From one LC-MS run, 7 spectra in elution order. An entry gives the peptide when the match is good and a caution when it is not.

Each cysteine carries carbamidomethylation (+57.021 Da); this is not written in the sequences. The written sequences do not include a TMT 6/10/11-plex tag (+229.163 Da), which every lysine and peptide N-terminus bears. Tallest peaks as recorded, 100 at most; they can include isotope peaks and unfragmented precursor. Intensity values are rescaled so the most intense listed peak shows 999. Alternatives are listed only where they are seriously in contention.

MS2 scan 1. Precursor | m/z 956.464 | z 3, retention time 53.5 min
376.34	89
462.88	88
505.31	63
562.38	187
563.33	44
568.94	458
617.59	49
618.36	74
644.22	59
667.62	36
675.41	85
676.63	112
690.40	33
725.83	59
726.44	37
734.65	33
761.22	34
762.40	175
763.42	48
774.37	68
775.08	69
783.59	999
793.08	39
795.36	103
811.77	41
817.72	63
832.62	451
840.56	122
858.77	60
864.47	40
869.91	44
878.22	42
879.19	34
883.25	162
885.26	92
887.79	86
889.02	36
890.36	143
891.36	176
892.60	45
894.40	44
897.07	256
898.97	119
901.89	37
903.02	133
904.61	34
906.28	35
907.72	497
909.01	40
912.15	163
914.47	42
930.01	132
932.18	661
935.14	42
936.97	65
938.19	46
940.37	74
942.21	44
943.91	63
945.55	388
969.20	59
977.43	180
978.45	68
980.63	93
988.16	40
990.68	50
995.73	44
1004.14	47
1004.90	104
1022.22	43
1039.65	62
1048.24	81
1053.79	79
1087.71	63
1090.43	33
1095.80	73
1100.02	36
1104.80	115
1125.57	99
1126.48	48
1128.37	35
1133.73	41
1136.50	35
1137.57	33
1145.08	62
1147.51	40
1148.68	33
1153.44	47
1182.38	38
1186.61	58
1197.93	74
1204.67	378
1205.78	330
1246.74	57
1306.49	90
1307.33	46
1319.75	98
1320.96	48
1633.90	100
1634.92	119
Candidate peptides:
#1 REGPGS[Phospho]EPDSQVDGGLSGASLGEK [95%]
Protein: Protein PRRC2B (PRRC2B, Q5JSZ5); Protein positions: 1390-1413; Residues whose order the peaks leave open: R1-G5, E7-D9, S10-V12, G18-A19
Peak labels: 783.59 is b13-H3PO4++ | 568.94 is b9-H3PO4++ | 832.62 is b13++ | 945.55 is b16++ | 1204.67 is y11 | 1205.78 is y11 M+1 | 897.07 is b16-H3PO4++ | 562.38 is y3 | 977.43 is y8 | 762.40 is y5 | 890.36 is y7 | 840.56 is b15-H3PO4++ | 1634.92 is y15 M+1 | 1104.80 is b21-H3PO4++ | 676.63 is b11-H3PO4++ | 1004.90 is b19-H3PO4++ | 795.36 is b6-H3PO4 | 1633.90 is y15 | 1319.75 is y12 | 980.63 is b17-H2O++ | 376.34 is y1 | 462.88 is b7-H3PO4++ | 675.41 is y4 | 1048.24 is b20-H3PO4++ | 940.37 is b17-H3PO4++ | 978.45 is y8 M+1 | 505.31 is y2 | 725.83 is b12-H3PO4++ | 969.20 is b18-H3PO4++ | 1186.61 is y11-H2O | 1246.74 is b23++ | 763.42 is y5 M+1 | 1153.44 is b21++ | 563.33 is y3 M+1 | 811.77 is b14-H3PO4++ | 1147.51 is y10 | 988.16 is y18++ | 726.44 is b5 | 1136.50 is b9-H3PO4 | 1090.43 is y9

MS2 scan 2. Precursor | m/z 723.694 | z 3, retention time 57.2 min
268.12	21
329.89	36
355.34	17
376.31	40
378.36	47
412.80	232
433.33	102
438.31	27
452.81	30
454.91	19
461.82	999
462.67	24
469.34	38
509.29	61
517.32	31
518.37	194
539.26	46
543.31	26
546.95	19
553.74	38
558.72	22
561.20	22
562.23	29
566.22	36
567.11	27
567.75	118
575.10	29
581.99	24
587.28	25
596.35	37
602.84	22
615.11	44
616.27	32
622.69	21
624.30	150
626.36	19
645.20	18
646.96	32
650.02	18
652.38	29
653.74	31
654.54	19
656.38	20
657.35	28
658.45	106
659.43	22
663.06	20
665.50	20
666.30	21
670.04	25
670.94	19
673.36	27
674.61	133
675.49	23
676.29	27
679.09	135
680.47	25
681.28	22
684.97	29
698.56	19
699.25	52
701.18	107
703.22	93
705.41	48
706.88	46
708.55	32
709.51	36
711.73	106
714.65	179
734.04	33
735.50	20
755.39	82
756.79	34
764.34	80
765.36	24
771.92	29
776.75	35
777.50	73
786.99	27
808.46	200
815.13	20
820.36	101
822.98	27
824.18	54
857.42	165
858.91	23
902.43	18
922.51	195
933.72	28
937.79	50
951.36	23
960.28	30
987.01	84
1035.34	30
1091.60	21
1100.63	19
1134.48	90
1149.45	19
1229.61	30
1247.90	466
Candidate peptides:
#1 GAPSS[Phospho]PATGVLPS[Phospho]PQGK [85%]
#2 GAPS[Phospho]SPATGVLPS[Phospho]PQGK [10%]
Protein: Nucleoporin NUP188 (NUP188, Q5SRE5); Protein positions: 1705-1721; Residues whose order the peaks leave open: G1-A7, G9-L11, P12-S13, P14-Q15
Peak labels, taking the likeliest candidate: 461.82 is y6++ | 1247.90 is b11 | 412.80 is y6-H3PO4++ | 808.46 is y5-NH3 | 922.51 is y6 | 518.37 is b9++ or y7++ | 624.30 is b11++ or b12-H3PO4++ | 567.75 is b10++ or y8++ | 658.45 is y4 | 433.33 is y2 | 820.36 is b15-H3PO4++ | 1134.48 is b10 or y8 | 376.31 is y1 | 596.35 is y9++ | 646.96 is y10++ | 708.55 is b6-H3PO4 | 659.43 is y4 M+1

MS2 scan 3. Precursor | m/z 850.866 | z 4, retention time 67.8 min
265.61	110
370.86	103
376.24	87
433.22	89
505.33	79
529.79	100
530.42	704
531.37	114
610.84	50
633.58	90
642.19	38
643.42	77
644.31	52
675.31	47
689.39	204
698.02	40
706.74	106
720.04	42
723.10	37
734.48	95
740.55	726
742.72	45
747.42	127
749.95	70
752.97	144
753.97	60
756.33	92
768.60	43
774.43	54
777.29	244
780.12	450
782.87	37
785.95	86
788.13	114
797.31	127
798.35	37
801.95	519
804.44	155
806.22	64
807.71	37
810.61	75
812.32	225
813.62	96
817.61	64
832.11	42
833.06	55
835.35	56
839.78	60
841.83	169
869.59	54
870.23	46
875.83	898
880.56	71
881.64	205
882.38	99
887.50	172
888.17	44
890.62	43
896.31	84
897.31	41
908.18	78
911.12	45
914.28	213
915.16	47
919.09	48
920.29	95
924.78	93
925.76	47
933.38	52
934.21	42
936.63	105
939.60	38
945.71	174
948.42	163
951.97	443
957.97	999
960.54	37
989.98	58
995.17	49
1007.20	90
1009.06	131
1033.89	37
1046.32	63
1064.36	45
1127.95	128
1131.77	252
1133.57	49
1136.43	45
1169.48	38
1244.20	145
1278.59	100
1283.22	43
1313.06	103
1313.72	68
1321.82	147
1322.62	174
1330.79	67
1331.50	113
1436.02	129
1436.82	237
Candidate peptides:
#1 GRLDSSEMDHS[Phospho]ENEDY[Phospho]TMSSPLPGK [25%]
#2 GRLDSS[Phospho]EMDHS[Phospho]ENEDYTMSSPLPGK [20%]
#3 GRLDS[Phospho]SEMDHS[Phospho]ENEDYTMSSPLPGK [20%]
#4 GRLDS[Phospho]S[Phospho]EMDHSENEDYTMSSPLPGK [10%]
Peak labels, taking the likeliest candidate: 740.55 is y5 | 530.42 is y3 | 1244.20 is b18++ | 1436.02 is b22++ or b23-H3PO4++ | 1127.95 is b16++ | 531.37 is y3 M+1 | 370.86 is y5++ or b5-H2O++ | 1313.06 is y20-H2O++ | 1278.59 is y19++ or b19-H2O++ | 920.29 is b21+++ | 433.22 is y2 | 376.24 is y1 | 810.61 is y6-NH3 | 1330.79 is b21-H3PO4++ | 835.35 is b13-H3PO4++ | 610.84 is b9++

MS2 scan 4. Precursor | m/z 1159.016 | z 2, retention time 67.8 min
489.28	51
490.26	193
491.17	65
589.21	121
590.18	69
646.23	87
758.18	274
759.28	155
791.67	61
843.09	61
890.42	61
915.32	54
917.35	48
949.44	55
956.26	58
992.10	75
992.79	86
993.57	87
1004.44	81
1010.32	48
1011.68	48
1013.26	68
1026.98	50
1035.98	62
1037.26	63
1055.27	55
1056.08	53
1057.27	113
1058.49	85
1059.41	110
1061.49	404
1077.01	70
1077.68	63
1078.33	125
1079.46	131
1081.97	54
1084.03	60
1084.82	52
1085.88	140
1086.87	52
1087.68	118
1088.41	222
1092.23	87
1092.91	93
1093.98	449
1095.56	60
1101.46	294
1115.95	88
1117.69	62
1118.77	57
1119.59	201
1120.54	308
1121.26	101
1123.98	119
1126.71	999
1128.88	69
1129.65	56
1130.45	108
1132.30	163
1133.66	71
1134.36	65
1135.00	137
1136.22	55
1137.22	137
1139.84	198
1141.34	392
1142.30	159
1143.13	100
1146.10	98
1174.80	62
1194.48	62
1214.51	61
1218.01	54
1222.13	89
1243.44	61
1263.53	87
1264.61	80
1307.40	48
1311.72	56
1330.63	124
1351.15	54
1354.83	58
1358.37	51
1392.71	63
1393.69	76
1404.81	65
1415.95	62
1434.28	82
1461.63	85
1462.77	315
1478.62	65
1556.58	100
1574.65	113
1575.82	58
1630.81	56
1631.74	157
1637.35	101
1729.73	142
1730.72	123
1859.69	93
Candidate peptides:
#1 MEVGPFSTGQES[Phospho]PTAENAR [95%]
Protein: Ribosomal biogenesis protein LAS1L (LAS1L, Q9Y4W2); Protein positions: 606-624; Residues whose order the peaks leave open: M1-E2, S7-T8, G9-Q10, P13-A15, E16-R19
Peak labels: 1141.34 is y11-H3PO4 | 758.18 is y7 | 490.26 is b2 | 1142.30 is y11-H3PO4 M+1 | 759.28 is y7 M+1 | 1729.73 is y17-H3PO4 | 1078.33 is b8 | 589.21 is b3 | 1574.65 is y14 | 1556.58 is y14-H2O | 1859.69 is b16-H3PO4 | 1263.53 is b10 | 646.23 is b4 | 1461.63 is b12-H3PO4 | 1264.61 is b10 M+1 | 491.17 is b2 M+1 | 1037.26 is y9-NH3 | 1392.71 is b11 | 890.42 is b6 | 1575.82 is y14 M+1 | 956.26 is y9-H3PO4 | 1630.81 is y16-H3PO4 | 949.44 is a7 | 489.28 is y4

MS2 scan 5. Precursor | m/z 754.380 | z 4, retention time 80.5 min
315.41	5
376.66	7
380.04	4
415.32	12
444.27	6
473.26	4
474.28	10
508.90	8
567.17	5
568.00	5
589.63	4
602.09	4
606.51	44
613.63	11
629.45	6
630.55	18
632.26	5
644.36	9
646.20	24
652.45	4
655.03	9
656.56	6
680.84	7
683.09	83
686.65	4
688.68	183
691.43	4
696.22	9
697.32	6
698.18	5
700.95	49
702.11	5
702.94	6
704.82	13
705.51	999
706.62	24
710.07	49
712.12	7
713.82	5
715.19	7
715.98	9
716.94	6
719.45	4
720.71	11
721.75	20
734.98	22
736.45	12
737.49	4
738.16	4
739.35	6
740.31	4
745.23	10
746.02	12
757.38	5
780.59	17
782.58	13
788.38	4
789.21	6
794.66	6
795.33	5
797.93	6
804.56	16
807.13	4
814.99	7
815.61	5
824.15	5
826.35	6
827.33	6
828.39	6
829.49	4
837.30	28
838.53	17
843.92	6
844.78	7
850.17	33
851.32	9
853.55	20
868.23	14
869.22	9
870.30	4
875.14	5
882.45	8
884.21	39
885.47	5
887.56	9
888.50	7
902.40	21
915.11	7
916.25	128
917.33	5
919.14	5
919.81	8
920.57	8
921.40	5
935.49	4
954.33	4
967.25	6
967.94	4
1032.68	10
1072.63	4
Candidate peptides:
#1 EDGLLPKPLS[Phospho]S[Phospho]GGEEEEKPR [90%]
Protein: Cell cycle and apoptosis regulator protein 2 (CCAR2, Q8N163); Protein positions: 617-636; Residues whose order the peaks leave open: E1-K7, P8-R20
Peak labels: 688.68 is y14-H3PO4+++ | 606.51 is b7++ | 902.40 is y13++

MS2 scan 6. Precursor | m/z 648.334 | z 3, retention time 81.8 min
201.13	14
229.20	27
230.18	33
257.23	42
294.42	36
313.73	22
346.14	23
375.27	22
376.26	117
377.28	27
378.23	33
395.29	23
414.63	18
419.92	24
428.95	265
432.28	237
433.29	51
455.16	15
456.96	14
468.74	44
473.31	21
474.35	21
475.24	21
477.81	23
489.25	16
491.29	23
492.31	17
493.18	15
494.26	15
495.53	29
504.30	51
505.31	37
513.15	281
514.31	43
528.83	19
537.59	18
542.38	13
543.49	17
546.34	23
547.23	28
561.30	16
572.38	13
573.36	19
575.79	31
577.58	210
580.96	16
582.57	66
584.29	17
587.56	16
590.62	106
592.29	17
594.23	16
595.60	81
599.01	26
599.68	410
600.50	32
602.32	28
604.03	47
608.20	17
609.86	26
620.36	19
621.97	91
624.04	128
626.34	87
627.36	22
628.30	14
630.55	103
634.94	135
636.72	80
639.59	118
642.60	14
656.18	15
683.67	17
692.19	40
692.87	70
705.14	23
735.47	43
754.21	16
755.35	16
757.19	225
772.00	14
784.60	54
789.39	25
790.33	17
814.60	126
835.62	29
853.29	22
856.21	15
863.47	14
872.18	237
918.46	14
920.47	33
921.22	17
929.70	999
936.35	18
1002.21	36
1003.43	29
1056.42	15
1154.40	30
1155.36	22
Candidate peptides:
#1 S[Phospho]LEDVTAEYIHK [90%]
Protein: Ankycorbin (RAI14, Q9P0K7); Protein positions: 667-678; Residues whose order the peaks leave open: S1-D4, A7-E8, I10-H11
Peak labels: 513.15 is y2 or b7++ | 428.95 is b6-H3PO4++ | 577.58 is b8++ | 376.26 is y1 | 626.34 is y3 | 595.60 is y8++ | 735.47 is b11-H3PO4++ | 1154.40 is b8 | 377.28 is y1 M+1 | 789.39 is y4 | 477.81 is b6++ | 1155.36 is b8 M+1 | 853.29 is b5 | 627.36 is y3 M+1

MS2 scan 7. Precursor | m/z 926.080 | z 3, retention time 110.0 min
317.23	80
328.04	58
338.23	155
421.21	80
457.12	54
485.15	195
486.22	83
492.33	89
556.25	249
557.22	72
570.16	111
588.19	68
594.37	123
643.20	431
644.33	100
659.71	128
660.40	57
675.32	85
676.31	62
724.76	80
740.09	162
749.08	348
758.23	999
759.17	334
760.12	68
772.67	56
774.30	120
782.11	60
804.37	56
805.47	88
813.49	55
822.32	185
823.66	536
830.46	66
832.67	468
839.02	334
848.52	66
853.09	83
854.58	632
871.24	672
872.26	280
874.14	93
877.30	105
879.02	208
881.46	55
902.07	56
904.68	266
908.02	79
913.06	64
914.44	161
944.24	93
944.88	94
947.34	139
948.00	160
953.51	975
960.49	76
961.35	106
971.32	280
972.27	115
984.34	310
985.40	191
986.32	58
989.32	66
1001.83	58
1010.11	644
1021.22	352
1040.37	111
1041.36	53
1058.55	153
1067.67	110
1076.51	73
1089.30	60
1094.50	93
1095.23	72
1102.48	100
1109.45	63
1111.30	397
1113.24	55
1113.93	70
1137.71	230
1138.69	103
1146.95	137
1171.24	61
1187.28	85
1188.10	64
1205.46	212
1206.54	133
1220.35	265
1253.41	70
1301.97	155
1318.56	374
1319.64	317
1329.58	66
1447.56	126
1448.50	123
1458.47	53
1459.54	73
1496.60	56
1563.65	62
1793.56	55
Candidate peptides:
#1 SPS[Phospho]QDFSFIEDTEILDSAM[Oxidation]YR [70%]
#2 S[Phospho]PSQDFSFIEDTEILDSAM[Oxidation]YR [30%]
Protein: 182 kDa tankyrase-1-binding protein (TNKS1BP1, Q9C0C2); Protein positions: 1552-1572
Peak labels, taking the likeliest candidate: 758.23 is y6 | 953.51 is b14++ | 871.24 is y7 | 1010.11 is b15++ | 832.67 is b12++ | 643.20 is y5 | 1111.30 is b17++ | 1318.56 is b9 | 759.17 is y6 M+1 | 1319.64 is b9 M+1 | 984.34 is y8 | 872.26 is y7 M+1 | 971.32 is b6 | 904.68 is b14-H3PO4++ | 556.25 is y4 | 1137.71 is b18-H2O++ | 1205.46 is b8 | 485.15 is y3 | 985.40 is y8 M+1 | 338.23 is y2 | 1301.97 is b20++ | 1058.55 is b16-H2O++ or b7 | 1146.95 is b18++ | 1206.54 is b8 M+1 | 659.71 is b9++ | 1447.56 is b10 | 1448.50 is b10 M+1 | 972.27 is b6 M+1 | 1040.37 is b7-H2O | 1067.67 is b16++ | 961.35 is b15-H3PO4++ | 644.33 is y5 M+1 | 675.32 is b10-H3PO4++ | 486.22 is y3 M+1 | 317.23 is b1 | 724.76 is b10++ | 960.49 is b7-H3PO4 | 1329.58 is y11 | 1171.24 is b19-H3PO4++ | 772.67 is b11-H2O++ | 1458.47 is y12

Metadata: Species sampled: Homo sapiens. Experimental condition: strain: HEK293T; material: cells; extract: phosphopeptide enrichment (Fe-NTA); fraction: 4. Proteolytic enzyme: trypsin. The instrument in this experiment was Orbitrap Fusion Lumos; ions were fragmented by CID. Fragments were measured at unit resolution, so match them within 0.5 m/z.